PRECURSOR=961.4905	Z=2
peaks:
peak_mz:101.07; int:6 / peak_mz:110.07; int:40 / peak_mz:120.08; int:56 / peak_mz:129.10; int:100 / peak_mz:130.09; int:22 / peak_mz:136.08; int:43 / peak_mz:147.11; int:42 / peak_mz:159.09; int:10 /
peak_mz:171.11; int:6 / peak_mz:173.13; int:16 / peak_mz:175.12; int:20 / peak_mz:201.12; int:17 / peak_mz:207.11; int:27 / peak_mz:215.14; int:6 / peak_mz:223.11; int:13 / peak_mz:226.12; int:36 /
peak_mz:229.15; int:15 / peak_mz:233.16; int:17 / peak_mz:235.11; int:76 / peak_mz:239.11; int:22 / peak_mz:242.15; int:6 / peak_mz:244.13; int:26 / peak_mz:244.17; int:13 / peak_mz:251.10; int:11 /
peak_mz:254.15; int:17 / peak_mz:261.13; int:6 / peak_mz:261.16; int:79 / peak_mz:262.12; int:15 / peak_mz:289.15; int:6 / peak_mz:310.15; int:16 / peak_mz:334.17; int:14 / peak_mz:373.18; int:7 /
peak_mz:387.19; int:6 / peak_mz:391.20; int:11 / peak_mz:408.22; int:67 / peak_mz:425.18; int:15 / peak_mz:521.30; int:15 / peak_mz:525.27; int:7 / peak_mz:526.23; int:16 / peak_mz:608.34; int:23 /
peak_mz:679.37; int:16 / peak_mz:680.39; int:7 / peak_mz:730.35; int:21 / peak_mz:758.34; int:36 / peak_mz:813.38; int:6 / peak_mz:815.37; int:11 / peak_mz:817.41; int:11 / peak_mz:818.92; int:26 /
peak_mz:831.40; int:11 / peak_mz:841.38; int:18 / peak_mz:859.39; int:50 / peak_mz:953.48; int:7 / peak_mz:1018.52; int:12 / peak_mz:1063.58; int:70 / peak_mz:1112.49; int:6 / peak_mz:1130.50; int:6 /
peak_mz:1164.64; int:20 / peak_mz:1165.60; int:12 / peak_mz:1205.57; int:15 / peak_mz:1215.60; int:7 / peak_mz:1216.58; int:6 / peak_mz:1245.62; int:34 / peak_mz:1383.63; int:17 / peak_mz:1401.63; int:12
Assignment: YAVTDAHTPSSIASIFNK (99%)
PTMs: none; Chemical formula: C86H132N22O28; Calculated monoisotopic mass: 1920.9581 Da; Mass error: +4.3 ppm; Matched intensity: 73%; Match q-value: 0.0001; Protein: assimilatory sulfite reductase (NADPH) (cys-2, Q7RZE3); Measured neutral mass: 1920.966 Da; Order taken from the database: Y1-A2, T4-H7, P9-S11
Annotation:
mz,ion
147.11,y1+
261.16,y2+
408.22,y3+
521.30,y4+
608.34,y5+
679.37,y6+
1063.58,y10+
1164.64,y11+
235.11,b2+
334.17,b3+
758.34,b7+
859.39,b8+
1130.50,b11+
129.10,y1-H2O+
130.09,y1-NH3+
244.13,y2-NH3+
391.20,y3-NH3+
841.38,b8-H2O+
1112.49,b11-H2O+
1383.63,b14-H2O+
207.11,a2+
730.35,a7+
831.40,a8+
171.11,internal-AV
173.13,internal-VT-CO
201.12,internal-VT
239.11,internal-HT
262.12,internal-FN
310.15,internal-AHT
387.19,internal-AVTD
425.18,internal-TDAH
110.07,imm. H
120.08,imm. F
136.08,imm. Y

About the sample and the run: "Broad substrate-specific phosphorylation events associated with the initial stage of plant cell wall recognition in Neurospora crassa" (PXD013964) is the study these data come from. In terms of species, the sample is from Neurospora crassa. Digestion of the proteins employed trypsin. Measured on Q Exactive.